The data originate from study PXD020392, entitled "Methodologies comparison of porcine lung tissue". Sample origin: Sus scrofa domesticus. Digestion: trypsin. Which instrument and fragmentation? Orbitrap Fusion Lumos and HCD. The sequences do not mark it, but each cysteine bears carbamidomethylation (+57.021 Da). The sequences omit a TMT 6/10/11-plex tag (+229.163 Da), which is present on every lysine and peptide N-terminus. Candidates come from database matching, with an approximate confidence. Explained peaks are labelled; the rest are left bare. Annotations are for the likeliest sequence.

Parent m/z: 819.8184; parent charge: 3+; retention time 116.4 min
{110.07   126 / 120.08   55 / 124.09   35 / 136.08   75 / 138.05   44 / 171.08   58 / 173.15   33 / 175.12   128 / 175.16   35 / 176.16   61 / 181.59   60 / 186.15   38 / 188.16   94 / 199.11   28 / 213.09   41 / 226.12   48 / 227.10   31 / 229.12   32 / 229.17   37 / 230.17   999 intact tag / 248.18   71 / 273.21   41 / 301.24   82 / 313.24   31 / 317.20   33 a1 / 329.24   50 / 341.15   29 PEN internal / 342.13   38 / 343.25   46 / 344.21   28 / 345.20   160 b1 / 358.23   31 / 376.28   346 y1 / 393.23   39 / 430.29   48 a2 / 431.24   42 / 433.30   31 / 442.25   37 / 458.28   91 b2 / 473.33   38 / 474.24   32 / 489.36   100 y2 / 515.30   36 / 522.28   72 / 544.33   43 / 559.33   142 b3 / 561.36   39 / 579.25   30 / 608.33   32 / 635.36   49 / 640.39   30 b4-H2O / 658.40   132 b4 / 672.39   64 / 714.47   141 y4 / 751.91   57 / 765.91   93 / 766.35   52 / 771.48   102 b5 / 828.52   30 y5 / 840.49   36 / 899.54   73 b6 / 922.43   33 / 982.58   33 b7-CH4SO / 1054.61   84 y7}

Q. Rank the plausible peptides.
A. DLTVLQM(ox)KPENPQLK (0.99)